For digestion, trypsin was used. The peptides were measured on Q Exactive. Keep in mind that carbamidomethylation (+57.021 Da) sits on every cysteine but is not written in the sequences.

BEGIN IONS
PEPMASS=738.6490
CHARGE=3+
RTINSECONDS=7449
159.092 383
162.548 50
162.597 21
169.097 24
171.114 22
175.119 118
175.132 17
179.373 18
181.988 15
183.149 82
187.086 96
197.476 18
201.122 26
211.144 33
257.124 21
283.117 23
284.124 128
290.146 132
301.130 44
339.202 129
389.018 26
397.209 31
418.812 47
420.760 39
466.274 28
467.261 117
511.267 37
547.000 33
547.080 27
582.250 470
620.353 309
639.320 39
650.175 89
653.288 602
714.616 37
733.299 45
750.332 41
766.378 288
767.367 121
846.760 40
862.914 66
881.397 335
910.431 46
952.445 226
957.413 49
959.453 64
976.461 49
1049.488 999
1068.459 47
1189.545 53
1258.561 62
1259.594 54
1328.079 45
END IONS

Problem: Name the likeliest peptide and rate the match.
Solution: GGWPLQQCS(+79.97)APADLAYEDR
Reliability: 99%

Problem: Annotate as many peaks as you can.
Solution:
159.092: imm. W
169.097: internal AP
175.119: y1
183.149: internal PL-CO
211.144: internal PL
257.124: internal QQ
283.117: b3-H2O
284.124: internal PAD
290.146: y2
301.130: b3
339.202: internal PLQ
397.209: internal PADL
467.261: internal PLQQ
511.267: b5
582.250: y4
639.320: b6
653.288: y5
766.378: y6
881.397: y7
952.445: y8
957.413: y16(2+)
1049.488: y9
1189.545: y11-H3PO4

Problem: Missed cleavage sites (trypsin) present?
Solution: Missed cleavages: none.

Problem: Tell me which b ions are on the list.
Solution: b3, b5 and b6.